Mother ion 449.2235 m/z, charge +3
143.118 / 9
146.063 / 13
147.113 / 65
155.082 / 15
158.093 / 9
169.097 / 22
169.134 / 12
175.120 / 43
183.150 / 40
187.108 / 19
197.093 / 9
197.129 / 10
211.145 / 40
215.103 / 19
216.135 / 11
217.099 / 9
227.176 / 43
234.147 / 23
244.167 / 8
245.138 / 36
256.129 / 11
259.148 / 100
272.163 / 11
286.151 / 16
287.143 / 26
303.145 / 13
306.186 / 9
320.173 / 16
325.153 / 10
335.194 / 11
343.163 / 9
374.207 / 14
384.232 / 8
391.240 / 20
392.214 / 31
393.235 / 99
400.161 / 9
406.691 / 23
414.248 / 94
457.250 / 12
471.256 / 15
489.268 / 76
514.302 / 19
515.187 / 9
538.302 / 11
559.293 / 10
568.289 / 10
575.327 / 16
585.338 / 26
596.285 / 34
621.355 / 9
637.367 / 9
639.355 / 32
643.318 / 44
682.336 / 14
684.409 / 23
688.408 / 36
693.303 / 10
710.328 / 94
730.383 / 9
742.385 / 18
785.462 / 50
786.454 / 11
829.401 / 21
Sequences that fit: {"YRFENFPGTSK": "secure"}
Mods: none; Monoisotopic mass: 1344.6463 Da; Matched intensity: 31%; Bonds covered: 8 of 10; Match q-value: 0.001
What each peak is:
147.11,y1
234.15,y2
335.19,y3
392.21,y4
489.27,y5
245.14,y5^2
320.17,b2
596.29,b4
710.33,b5
216.14,y2-H2O
374.21,y4-H2O
471.26,y5-H2O
303.15,b2-NH3
693.30,b5-NH3
568.29,a4
682.34,a5
256.13,int(PGT)
343.16,int(PGTS)

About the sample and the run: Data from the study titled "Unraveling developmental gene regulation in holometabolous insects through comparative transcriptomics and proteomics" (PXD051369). The sample was obtained from Bombyx mori. Recorded for this sample: material: whole animal; time: pupa, day 3 post-pupation; stage: pupa. Digestion protease: trypsin. The spectra come from Orbitrap Exploris 480, and fragmentation was by HCD.